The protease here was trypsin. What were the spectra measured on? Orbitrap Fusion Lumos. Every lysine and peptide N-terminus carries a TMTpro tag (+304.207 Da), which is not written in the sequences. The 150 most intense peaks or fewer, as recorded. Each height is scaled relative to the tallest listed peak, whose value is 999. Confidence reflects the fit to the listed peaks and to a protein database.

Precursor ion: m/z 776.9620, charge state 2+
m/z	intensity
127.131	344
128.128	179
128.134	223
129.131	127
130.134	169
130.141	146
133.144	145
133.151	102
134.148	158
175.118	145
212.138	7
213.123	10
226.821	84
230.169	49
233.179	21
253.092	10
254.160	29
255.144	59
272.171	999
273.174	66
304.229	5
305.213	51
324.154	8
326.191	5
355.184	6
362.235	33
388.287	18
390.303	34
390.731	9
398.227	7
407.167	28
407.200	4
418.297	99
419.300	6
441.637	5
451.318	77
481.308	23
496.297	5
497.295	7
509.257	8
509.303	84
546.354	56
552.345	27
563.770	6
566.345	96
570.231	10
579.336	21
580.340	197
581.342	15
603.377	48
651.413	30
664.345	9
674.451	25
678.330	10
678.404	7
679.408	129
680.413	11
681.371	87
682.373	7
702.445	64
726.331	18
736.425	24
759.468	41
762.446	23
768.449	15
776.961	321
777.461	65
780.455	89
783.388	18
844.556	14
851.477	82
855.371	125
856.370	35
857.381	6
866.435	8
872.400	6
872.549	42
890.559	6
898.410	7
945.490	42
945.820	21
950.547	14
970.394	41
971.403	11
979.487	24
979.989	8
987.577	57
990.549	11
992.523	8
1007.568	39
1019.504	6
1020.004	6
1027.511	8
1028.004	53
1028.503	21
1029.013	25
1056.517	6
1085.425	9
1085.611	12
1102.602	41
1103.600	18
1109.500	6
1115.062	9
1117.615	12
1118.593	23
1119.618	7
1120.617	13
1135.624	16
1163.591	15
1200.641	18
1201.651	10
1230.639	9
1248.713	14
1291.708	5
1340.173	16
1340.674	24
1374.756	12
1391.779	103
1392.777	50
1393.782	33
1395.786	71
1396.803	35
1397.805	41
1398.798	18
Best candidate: LQGVGIN[Deamidated]DK (confident, 99%)
Molecular formula: C56[13C]14H119N13[15N]4O21
Calculated mass: 1551.9118 Da
Share of listed intensity explained: 47%
From protein: DNA-directed RNA polymerase subunit beta' (rpoC, Q6MJ10)
Species: Bdellovibrio bacteriovorus
Neutral mass: 1551.909 Da
Ion assignments: y1 at 451.32, y2 at 566.35, y3 at 681.37, y5 at 851.48, y6 at 950.55, y7 at 1007.57, y8 at 1135.62, b1 at 418.30, b2 at 546.35, b3 at 603.38, b4 at 702.45, b5 at 759.47, b6 at 872.55, b7 at 987.58, b8 at 1102.60, y3-NH3 at 664.35, y8-H2O at 1117.62, y8-NH3 at 1118.59, a1 at 390.30, a4 at 674.45, a6 at 844.56, p-NH3 2+ at 768.45, p 2+ at 776.96, intact tag at 305.21, tag reporter at 127.13, tag reporter at 128.13, tag reporter at 128.13, tag reporter at 129.13, tag reporter at 130.13, tag reporter at 130.14, tag reporter at 133.14, tag reporter at 133.15, tag reporter at 134.15, b1 M+1 at 419.30, y3 M+1 at 682.37, p 2+ M+1 at 777.46, b8 M+1 at 1103.60